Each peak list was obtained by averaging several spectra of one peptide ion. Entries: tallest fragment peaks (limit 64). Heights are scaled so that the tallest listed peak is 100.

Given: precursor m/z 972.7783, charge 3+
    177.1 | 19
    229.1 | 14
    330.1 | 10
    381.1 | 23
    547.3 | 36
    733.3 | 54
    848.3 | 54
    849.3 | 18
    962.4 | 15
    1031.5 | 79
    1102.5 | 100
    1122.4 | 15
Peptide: GFGFVTM(ox)ASQDELDDAIAALDGQ(deam)SLDGR, low; or GFGFVTM(ox)ASQ(deam)DELDDAIAALDGQSLDGR, very low
Identified fragments (first sequence):
    177.1 | 19 = a2
    229.1 | 14 = ?
    330.1 | 10 = y3-NH3
    381.1 | 23 = a4
    547.3 | 36 = y5
    733.3 | 54 = y7
    848.3 | 54 = y8
    849.3 | 18 = y8 13C
    962.4 | 15 = ?
    1031.5 | 79 = ?
    1102.5 | 100 = ?
    1122.4 | 15 = ?

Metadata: In terms of species, the sample is from Zea mays. The fragmentation method was HCD. Expect fragment mass errors of up to 0.5 m/z.